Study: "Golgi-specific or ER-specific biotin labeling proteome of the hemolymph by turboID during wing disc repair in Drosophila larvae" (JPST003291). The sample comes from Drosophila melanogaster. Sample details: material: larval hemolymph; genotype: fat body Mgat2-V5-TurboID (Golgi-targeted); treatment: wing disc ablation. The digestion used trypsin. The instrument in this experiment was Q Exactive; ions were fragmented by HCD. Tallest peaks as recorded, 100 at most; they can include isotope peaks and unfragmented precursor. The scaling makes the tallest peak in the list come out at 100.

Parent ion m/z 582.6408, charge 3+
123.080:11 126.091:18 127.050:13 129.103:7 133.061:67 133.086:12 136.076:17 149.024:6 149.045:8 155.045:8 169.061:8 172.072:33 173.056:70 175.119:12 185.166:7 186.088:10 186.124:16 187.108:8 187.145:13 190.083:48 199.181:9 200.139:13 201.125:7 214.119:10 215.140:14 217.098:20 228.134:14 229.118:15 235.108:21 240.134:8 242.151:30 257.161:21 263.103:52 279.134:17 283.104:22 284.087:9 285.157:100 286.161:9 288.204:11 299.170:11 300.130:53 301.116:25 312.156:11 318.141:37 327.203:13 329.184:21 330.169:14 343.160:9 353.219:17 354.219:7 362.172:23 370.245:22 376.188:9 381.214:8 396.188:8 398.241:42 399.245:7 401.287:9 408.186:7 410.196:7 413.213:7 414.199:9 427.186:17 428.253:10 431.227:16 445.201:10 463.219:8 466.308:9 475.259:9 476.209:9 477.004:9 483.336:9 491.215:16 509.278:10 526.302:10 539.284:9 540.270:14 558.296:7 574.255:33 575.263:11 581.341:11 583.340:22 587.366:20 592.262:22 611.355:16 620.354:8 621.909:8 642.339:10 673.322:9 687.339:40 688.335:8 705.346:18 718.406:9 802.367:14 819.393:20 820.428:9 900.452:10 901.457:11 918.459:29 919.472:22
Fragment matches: 133.061 -> y(1), 190.083 -> y(2), 318.141 -> y(3), 431.227 -> y(4), 263.103 -> b(2), 362.172 -> b(3), 491.215 -> b(4), 592.262 -> b(5), 705.346 -> b(6), 819.393 -> b(7), 918.459 -> b(8), 172.072 -> y(2)-H2O, 173.056 -> y(2)-NH3, 300.130 -> y(3)-H2O, 301.116 -> y(3)-NH3, 413.213 -> y(4)-H2O, 414.199 -> y(4)-NH3, 574.255 -> b(5)-H2O, 687.339 -> b(6)-H2O, 802.367 -> b(7)-NH3, 900.452 -> b(8)-H2O, 235.108 -> a(2), 463.219 -> a(4), 285.157 -> int. LGN, 299.170 -> int. IQG, 312.156 -> int. VET-H2O, 327.203 -> int. INV, 329.184 -> int. TIN, 330.169 -> int. VET, 398.241 -> int. LGNI, 428.253 -> int. TINV, 286.161 -> int. LGN M+1, 399.245 -> int. LGNI M+1, 575.263 -> b(5)-H2O M+1
Best hit: FDVETINVLGNIIQGN
Confidence: confident, 99%
Modified residues: none | Elemental formula: C77H124N20O26 | Calculated monoisotopic mass: 1744.8996 Da | Bonds covered: 11 of 15 | Protein's organism: Drosophila melanogaster | Observed mass: 1744.901 Da | Stretches of unproven order: F1-D2, L9-I12